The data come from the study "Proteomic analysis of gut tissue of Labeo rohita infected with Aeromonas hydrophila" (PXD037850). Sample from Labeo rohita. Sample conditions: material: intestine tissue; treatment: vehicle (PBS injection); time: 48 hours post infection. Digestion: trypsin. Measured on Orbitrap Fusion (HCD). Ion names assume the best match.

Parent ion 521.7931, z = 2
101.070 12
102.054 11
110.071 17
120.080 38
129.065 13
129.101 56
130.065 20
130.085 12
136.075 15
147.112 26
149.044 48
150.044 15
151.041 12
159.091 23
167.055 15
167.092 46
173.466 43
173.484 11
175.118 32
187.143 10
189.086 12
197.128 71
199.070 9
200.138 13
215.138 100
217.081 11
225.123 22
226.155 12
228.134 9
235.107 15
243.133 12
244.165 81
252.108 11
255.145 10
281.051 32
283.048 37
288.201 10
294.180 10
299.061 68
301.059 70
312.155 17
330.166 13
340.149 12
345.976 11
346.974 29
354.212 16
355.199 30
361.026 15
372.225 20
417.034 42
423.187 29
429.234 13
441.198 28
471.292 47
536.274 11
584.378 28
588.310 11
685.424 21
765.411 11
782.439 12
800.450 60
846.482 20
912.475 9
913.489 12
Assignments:
101.070: Q immonium
102.054: a1
129.101: y1-18
130.085: y1-17
147.112: y1
215.138: a2
225.123: b2-18
226.155: y2-18
243.133: b2
244.165: y2
330.166: a3
340.149: b3-18
354.212: y3-18
355.199: y3-17
372.225: y3
429.234: int(DTLV)
441.198: b4-18
471.292: y4
584.378: y5
685.424: y6
782.439: y7-18
800.450: y7
Assignment: EIDTLVQPK (confidence 0.99)
Chemical formula: C46H79N11O16 | Monoisotopic mass: 1041.5706 Da | Mass error: +1.0 ppm | Explained intensity: 40% | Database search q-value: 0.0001 | Neutral mass: 1041.572 Da